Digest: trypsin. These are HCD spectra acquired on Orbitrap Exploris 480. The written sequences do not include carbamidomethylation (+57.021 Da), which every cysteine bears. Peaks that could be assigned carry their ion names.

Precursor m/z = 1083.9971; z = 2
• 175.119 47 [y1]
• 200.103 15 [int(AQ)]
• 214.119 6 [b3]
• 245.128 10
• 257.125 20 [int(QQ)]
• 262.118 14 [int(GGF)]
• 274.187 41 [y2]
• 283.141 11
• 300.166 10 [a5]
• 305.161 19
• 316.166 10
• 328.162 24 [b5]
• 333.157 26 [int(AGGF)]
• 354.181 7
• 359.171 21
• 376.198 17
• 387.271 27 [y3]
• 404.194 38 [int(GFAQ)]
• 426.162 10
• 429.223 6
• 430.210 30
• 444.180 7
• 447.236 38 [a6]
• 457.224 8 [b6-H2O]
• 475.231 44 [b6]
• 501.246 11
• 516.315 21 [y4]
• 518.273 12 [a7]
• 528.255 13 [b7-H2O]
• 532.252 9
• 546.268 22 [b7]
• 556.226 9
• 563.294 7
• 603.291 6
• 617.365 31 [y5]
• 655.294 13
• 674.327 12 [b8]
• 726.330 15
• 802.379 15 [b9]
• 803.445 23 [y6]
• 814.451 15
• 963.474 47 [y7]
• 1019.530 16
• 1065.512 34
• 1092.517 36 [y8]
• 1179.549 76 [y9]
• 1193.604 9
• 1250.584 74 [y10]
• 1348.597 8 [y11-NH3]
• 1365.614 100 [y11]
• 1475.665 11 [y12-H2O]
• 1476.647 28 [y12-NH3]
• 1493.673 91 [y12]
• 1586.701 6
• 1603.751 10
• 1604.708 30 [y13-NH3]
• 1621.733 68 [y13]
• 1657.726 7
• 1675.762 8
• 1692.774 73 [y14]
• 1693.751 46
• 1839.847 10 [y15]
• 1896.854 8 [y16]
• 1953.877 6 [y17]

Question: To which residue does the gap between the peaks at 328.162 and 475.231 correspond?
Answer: A gap of 147.069 fits phenylalanine (F), residue mass 147.068.

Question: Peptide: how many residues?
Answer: It contains 20 residues.

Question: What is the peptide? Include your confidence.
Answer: AAAGGFAQQDASECWTEIVR, very high